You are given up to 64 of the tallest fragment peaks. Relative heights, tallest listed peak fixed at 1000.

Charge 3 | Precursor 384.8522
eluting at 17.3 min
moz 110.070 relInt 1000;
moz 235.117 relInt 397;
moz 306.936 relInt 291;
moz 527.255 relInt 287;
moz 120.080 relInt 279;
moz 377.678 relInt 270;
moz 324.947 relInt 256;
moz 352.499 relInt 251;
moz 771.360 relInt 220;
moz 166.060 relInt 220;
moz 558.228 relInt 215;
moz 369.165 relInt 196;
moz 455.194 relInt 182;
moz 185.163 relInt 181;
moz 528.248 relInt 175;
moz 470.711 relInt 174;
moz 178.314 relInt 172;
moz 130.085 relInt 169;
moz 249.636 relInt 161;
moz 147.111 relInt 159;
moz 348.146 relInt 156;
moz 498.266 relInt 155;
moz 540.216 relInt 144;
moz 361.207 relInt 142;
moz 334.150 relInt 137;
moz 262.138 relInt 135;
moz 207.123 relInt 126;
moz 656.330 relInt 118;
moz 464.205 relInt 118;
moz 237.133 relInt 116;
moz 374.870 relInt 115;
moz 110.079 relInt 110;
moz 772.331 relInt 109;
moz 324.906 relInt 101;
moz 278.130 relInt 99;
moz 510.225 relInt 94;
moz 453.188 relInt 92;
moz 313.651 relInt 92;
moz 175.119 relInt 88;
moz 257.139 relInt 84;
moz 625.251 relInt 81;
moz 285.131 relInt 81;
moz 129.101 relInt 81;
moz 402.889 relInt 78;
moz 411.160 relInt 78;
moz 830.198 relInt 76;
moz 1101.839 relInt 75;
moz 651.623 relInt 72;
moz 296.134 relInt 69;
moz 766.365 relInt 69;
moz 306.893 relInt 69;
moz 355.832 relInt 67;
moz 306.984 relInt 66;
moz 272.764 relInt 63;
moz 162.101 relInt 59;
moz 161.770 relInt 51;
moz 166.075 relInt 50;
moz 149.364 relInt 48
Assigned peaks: y1 147.11, y2 262.14, y3 361.21, y4 498.27, y4^2 249.64, y6 656.33, y7 771.36, y9^2 528.25, y9^3 352.50, b2 235.12, y1-H2O 129.10, y1-NH3 130.09, y7-NH3^2 377.68, a2 207.12, internal ASH 296.13, internal DASH 411.16, immonium H 110.07, immonium F 120.08
Candidate: PHFDASHVDK, probability 80%; PHFDSAHVDK, probability 10%

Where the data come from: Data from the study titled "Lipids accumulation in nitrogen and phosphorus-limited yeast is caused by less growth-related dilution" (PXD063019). The study covers Yarrowia lipolytica and Rhodotorula toruloides. The sample: strain: IFO0880; material: cells; method: label-free data-dependent acquisition, Orbitrap Fusion Lumos. Cleavage enzyme: trypsin. The peptide ions were fragmented by HCD.